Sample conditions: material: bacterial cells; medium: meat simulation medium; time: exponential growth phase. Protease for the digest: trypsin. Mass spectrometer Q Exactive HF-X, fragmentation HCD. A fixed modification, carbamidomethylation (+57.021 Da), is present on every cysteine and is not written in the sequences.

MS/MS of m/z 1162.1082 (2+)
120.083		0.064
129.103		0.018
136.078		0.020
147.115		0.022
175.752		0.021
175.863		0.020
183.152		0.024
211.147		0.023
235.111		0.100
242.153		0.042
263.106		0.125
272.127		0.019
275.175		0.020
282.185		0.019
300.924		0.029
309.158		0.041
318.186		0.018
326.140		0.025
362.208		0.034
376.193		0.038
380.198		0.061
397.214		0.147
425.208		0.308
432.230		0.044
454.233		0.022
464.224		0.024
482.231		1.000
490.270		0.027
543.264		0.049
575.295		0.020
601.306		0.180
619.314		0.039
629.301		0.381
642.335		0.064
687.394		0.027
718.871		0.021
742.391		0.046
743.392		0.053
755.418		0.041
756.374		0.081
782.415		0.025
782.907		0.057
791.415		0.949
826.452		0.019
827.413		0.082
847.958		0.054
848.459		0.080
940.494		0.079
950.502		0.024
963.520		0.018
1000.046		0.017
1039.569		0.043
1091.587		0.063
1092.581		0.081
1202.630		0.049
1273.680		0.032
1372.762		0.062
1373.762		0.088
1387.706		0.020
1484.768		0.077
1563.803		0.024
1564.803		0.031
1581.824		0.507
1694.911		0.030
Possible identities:
* (pyro)-QVDVGFLPPNAYVLAHEQSGAK, probability 0.99
Mods: cyclisation to pyroglutamate on the N-terminus
Calculated monoisotopic mass: 2322.1644 Da
Error: +16.1 ppm
Share of listed intensity explained: 85%
Cleavages seen: 18 of 21
Protein: Phosphate/phosphite/phosphonate ABC transporter substrate-binding protein (RAK27_07230, A0AAW9JT57)
Location: 92-113
Measured neutral mass: 2322.202 Da
Matched peaks: b5+ = 482.23, y15++ = 791.42, y15+ = 1581.82, b6+ = 629.30, b4+ = 425.21, y6-H2O+ = 601.31, a4+ = 397.21, internal AY = 235.11, y8+ = 827.41, y7+ = 756.37, y16++ iso1 = 848.46, y9+ = 940.49, y14+ = 1484.77, internal PPNAYV = 642.34, imm(F) = 120.08, internal PPNA = 380.20, y15-NH3++ = 782.91, y16++ = 847.96, y11+ = 1202.63, internal PPNAY = 543.26, b7+ = 742.39, y10+ = 1039.57, internal PPN = 309.16, y6+ = 619.31, y4+ = 362.21, y12+ = 1273.68, y15-NH3+ = 1564.80, y16+ = 1694.91, y5+ = 490.27, b3+ = 326.14, y15-H2O++ = 782.42, y15-H2O+ = 1563.80, internal LP-CO = 183.15, b5-H2O+ = 464.22, internal LP = 211.15, y1+ = 147.12, a5+ = 454.23, imm(Y) = 136.08, y13+ = 1387.71, y3+ = 275.18, internal DVG = 272.13, y1-H2O+ = 129.10, internal GFL = 318.19